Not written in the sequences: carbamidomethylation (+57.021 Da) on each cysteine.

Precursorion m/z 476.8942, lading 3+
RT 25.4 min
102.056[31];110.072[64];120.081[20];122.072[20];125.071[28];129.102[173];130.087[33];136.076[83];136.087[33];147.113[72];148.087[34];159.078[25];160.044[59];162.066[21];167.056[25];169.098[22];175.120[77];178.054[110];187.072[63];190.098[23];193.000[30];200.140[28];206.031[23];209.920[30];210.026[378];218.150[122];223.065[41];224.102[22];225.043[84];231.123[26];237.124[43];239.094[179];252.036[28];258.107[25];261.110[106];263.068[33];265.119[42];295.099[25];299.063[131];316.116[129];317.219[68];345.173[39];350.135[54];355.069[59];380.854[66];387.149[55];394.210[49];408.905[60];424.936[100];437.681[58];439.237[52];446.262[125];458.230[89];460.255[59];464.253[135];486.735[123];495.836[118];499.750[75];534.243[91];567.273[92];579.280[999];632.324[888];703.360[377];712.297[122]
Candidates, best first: {"KTYADM[+15.9949]AGEEVAK": "99%"}
Modified residues: oxidation on M6
Molecular formula: C60H97N15O23S
Bond coverage: 8 of 12
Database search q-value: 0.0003
Observed mass: 1427.661 Da
Assigned peaks: immonium E (102.056); y1-H2O (129.102); y1-NH3 (130.087); immonium Y (136.076); y1 (147.113); internal-AD-CO (159.078); internal-AD (187.072); y2-H2O (200.140); y2 (218.150); internal-TY-CO (237.124); internal-AGE (258.107); internal-DM[+15.9949] (263.068); internal-TY (265.119); internal-GEE (316.116); y3 (317.219); internal-YAD (350.135); internal-AGEE (387.149); y4 (446.262); b4 (464.253); b5 (579.280); y6 (632.324); y7 (703.360)

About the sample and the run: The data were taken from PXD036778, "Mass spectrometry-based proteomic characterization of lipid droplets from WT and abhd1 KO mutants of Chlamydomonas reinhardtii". Taxon: Chlamydomonas reinhardtii. Recorded for this sample: material: isolated lipid droplets; treatment: nitrogen starvation; genotype: wild type. The digestion used trypsin. Instrument = Q Exactive HF.